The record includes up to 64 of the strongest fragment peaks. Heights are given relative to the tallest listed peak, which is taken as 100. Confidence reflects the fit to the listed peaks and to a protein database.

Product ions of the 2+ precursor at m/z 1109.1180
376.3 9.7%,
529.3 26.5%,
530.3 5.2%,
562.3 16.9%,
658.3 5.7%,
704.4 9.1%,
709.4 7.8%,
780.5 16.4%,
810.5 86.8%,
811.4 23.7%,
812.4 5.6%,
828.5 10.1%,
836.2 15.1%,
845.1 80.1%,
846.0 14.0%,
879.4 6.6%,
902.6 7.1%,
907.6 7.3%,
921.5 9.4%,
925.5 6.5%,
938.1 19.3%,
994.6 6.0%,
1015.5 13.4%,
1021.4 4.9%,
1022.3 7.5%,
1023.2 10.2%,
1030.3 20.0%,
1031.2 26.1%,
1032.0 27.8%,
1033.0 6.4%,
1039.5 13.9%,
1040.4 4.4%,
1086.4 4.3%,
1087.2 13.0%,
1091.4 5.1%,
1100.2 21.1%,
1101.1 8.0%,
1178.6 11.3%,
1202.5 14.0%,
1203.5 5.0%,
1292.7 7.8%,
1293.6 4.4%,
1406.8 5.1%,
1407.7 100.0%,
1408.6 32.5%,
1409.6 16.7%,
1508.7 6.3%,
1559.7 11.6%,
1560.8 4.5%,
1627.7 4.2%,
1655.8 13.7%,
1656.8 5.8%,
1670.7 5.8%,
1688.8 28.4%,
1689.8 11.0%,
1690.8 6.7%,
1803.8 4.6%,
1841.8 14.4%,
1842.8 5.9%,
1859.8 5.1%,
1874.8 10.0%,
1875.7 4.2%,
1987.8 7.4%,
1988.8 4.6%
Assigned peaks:
376.3	y1
562.3	y2
709.4	y3
810.5	y4
925.5	y5
1039.5	y6
1202.5	y7
1559.7	y8
780.5	y8++
1688.8	y9
845.1	y9++
1803.8	y10
902.6	y10++
1874.8	y11
938.1	y11++
529.3	b3
658.3	b4
1015.5	b5
1178.6	b6
1292.7	b7
1407.7	b8
704.4	b8++
1508.7	b9
1655.8	b10
828.5	b10++
1841.8	b11
921.5	b11++
1021.4	y6-H2O
1022.3	y6-NH3
1670.7	y9-H2O
1627.7	a10
1100.2	parent-H2O++
530.3	b3 isotope
811.4	y4 isotope
1040.4	y6 isotope
1203.5	y7 isotope
1293.6	b7 isotope
1408.6	b8 isotope
1560.8	y8 isotope
1656.8	b10 isotope
1689.8	y9 isotope
1842.8	b11 isotope
1875.7	y11 isotope
ID: [+229.1629]-IADEK[+229.1629]YNDTFWK[+229.1629] 0.99
Modifications: a TMT 6/10/11-plex tag on the N-terminus, a TMT 6/10/11-plex tag on K5 and a TMT 6/10/11-plex tag on K12 | Precursor mass error: +5.8 ppm | Bond coverage: 11 of 11 | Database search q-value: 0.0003 | Protein match: Endoplasmin (Hsp90b1, P08113) | Position in protein: 475-486 | Protein's organism: Mus musculus | Observed mass: 2216.221 Da

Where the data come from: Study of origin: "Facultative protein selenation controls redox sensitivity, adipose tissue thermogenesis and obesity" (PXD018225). The origin of the sample is Mus musculus. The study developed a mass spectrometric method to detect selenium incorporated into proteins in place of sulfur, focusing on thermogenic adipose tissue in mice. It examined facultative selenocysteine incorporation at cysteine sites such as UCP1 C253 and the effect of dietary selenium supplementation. For digestion, trypsin was used. Mass spectrometer LTQ Orbitrap Velos, fragmentation CID. MS2 resolution: low (0.5 m/z tolerance).